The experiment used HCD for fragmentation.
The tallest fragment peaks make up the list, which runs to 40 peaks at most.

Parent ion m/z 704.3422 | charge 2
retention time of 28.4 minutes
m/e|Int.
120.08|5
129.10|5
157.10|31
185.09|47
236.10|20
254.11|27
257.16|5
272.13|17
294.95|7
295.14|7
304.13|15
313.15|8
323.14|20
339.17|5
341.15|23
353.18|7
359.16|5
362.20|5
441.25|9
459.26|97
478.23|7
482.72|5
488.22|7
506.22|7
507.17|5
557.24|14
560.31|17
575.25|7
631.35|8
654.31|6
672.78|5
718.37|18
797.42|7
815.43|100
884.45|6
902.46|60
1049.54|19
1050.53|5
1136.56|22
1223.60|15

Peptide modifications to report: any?
No.

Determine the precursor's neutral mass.
1406.670 Da; that is (m/z − 1.00728) times 2.

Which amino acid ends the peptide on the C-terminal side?
K, lysine.

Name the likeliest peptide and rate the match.
SPSSFSPSATPSQK [confident, 99%]

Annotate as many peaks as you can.
y3 362.20; y4 459.26; y5 560.31; y6 631.35; y7 718.37; y8 815.43; y9 902.46; y10 1049.54; y11 1136.56; y12 1223.60; b2 185.09; b3 272.13; b4 359.16; b5 506.22; y1-H2O 129.10; y2-H2O 257.16; y4-H2O 441.25; y8-H2O 797.42; y9-H2O 884.45; b3-H2O 254.11; b4-H2O 341.15; b5-H2O 488.22; b6-H2O 575.25; a2 157.10; a5 478.23; internal-PSQ-H2O 295.14; internal-PSQ 313.15; Imm-F 120.08